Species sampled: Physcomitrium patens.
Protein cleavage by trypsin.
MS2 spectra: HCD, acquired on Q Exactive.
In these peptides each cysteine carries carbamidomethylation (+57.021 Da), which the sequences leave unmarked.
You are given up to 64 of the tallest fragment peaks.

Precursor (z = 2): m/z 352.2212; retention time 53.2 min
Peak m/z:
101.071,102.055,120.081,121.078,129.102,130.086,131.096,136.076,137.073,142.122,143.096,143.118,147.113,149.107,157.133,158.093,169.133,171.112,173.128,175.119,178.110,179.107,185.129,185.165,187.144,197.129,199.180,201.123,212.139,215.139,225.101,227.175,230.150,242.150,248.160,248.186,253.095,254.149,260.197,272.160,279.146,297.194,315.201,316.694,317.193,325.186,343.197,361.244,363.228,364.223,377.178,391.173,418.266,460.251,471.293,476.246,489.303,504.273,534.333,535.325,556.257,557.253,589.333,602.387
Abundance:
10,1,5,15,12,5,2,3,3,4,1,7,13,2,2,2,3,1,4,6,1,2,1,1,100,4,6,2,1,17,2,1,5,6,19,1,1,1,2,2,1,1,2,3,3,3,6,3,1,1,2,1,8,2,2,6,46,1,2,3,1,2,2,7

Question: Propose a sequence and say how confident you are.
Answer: TLAGLTK
Confidence: 0.99
Runners-up: none close

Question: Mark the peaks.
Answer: y1-18 = 129.102, y1-17 = 130.086, internal GL-28 = 143.118, y1 = 147.113, internal LA-28 = 157.133, internal GL = 171.112, internal LA = 185.129, a2 = 187.144, b2-18 = 197.129, y4-17^2 = 201.123, b2 = 215.139, y2-18 = 230.150, internal LAG = 242.150, y2 = 248.160, internal GLT-18 = 254.149, internal GLT = 272.160, a4 = 315.201, b4-18 = 325.186, b4 = 343.197, y3 = 361.244, y4 = 418.266, y5-18 = 471.293, y5 = 489.303, y6 = 602.387

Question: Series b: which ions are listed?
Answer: b2 and b4.

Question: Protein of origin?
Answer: Phosphoglycerate kinase (LOC112281452, A9TC11), residues 416 to 422.

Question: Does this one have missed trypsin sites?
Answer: There are none.

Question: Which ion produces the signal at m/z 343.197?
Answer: The signal at m/z 343.197 is annotated b4: the first 4 residues (TLAG), charge 1+.